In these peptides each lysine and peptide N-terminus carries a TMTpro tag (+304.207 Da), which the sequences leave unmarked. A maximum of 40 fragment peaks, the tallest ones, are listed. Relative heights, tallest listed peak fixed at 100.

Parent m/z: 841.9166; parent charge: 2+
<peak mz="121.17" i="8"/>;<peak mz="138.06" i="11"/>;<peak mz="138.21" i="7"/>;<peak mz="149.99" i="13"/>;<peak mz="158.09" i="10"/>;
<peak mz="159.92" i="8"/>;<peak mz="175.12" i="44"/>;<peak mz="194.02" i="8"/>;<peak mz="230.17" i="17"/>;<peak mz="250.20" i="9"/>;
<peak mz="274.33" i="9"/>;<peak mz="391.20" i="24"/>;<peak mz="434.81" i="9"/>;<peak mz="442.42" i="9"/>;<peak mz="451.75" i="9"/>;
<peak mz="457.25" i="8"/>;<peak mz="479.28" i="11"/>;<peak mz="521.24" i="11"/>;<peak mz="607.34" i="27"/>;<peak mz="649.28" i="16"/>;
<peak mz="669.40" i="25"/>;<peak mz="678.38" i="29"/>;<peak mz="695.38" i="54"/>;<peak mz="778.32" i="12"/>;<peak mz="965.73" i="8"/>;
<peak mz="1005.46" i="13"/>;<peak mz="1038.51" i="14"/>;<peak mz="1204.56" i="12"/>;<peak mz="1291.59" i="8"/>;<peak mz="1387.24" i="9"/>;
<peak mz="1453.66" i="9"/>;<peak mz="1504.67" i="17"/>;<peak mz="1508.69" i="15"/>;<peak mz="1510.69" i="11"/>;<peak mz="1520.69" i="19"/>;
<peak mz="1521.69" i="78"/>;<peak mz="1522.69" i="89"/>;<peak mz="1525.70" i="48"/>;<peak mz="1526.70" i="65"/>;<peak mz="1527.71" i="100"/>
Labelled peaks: 158.09 = y1-NH3, 175.12 = y1, 391.20 = y3, 479.28 = b2, 607.34 = b3, 649.28 = y5, 678.38 = b4, 778.32 = y6, 1005.46 = y8, 1204.56 = y10, 1291.59 = y11
Peptide call: SSQALNEEESER - 99%
Modified residues: only the fixed ones
Chemical formula: C61[13C]7H112N18[15N]2O29
Monoisotopic mass: 1681.8080 Da
Mass error: +6.3 ppm
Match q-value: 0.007
Precursor neutral mass: 1681.819 Da

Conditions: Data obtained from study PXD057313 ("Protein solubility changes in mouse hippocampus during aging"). The sample analysed here came from Mus musculus. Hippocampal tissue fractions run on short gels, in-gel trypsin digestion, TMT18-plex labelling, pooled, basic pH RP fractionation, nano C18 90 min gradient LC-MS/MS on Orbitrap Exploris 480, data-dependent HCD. Experimental condition: run type: fraction series; material: hippocampus; fraction: 13. The protein sample was treated with trypsin for digestion. Instrument used: Orbitrap Exploris 480. Fragmentation used: HCD.